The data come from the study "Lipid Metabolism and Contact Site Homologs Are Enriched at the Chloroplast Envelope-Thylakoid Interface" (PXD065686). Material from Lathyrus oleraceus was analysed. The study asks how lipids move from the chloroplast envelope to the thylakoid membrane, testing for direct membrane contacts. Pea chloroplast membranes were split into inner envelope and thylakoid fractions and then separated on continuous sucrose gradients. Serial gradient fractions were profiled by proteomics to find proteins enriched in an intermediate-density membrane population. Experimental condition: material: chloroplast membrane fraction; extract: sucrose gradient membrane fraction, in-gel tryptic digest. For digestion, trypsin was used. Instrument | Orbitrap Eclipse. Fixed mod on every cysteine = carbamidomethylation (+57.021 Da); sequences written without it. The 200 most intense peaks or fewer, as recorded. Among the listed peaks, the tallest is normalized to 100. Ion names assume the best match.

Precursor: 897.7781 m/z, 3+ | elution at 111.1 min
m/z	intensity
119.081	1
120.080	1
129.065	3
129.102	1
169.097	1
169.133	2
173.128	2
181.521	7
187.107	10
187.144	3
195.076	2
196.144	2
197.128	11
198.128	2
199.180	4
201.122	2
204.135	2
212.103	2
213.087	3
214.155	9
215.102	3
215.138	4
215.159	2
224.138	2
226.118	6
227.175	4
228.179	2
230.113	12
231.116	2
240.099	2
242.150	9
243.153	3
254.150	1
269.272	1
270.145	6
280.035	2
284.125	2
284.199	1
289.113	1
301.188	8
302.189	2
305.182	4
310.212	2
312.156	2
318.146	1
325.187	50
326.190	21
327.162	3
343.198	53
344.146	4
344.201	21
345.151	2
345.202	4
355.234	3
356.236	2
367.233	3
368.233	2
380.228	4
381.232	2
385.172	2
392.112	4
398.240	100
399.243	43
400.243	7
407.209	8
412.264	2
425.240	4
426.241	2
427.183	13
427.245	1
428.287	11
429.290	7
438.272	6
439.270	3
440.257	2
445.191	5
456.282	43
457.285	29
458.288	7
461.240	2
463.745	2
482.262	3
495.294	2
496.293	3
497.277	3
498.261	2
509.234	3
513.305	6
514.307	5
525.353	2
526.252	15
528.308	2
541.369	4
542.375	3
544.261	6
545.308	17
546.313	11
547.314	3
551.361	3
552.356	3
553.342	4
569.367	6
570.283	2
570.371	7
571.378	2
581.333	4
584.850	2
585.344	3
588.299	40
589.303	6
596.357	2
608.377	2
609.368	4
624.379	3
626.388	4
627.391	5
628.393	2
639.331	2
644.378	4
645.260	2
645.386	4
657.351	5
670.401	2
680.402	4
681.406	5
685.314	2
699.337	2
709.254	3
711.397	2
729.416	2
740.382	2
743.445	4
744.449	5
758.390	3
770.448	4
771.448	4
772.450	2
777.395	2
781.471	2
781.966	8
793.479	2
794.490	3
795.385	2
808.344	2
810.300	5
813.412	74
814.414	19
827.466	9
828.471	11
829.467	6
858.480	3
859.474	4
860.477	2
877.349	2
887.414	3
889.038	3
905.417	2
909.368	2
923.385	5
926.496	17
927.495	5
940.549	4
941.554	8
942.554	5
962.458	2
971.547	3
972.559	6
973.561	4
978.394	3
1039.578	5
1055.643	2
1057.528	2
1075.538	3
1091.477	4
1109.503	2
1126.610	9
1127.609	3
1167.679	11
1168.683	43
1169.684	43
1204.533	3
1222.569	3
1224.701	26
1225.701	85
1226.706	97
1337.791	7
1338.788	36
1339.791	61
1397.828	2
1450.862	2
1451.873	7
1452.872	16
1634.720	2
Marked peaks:
m/z 204.135: y2
m/z 305.182: y3
m/z 588.299: y6
m/z 813.412: y8
m/z 407.209: y8^2
m/z 926.496: y9
m/z 1039.578: y10
m/z 1126.610: y11
m/z 215.102: b2
m/z 344.146: b3
m/z 445.191: b4
m/z 544.261: b5
m/z 657.351: b6
m/z 758.390: b7
m/z 962.458: b9
m/z 1075.538: b10
m/z 1222.569: b11
m/z 129.102: y1-H2O
m/z 570.283: y6-H2O
m/z 699.337: y7-NH3
m/z 427.183: b4-H2O
m/z 526.252: b5-H2O
m/z 639.331: b6-H2O
m/z 740.382: b7-H2O
m/z 887.414: b8-H2O
m/z 1057.528: b10-H2O
m/z 1634.720: b15-H2O
m/z 187.107: a2
m/z 284.125: PAD internal
m/z 318.146: M(+15.99)GI internal
m/z 385.172: PADT internal
m/z 392.112: M(+15.99)ED internal
m/z 461.240: VLTM(+15.99) internal
m/z 509.234: PQPAD internal
m/z 345.151: b3 M+1
m/z 589.303: y6 M+1
m/z 814.414: y8 M+1
m/z 927.495: y9 M+1
m/z 1127.609: y11 M+1
Best match: DVETVLTM(+15.99)GIM(+15.99)EDVSIIPQPADTGK
Conf.: 99%
PTMs: oxidation on M8 and oxidation on M11 | Calculated mass: 2690.3031 Da | Intensity explained: 19% | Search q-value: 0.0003 | Protein match: Outer envelope protein 80 (KIW84_057916, A0A9D4X4X6) | Observed mass: 2690.312 Da
Apparently also in the isolation window: ITQIIGPVLDVVFPPGK (2+), giving b2 215.138, y3 301.188, b3 343.198, y4 398.240, b4 456.282, y5 545.308, b5 569.367, b6 626.388, y6 644.378, y7 743.445, y11 1167.679, y12 1224.701, y13 1337.791, y14 1450.862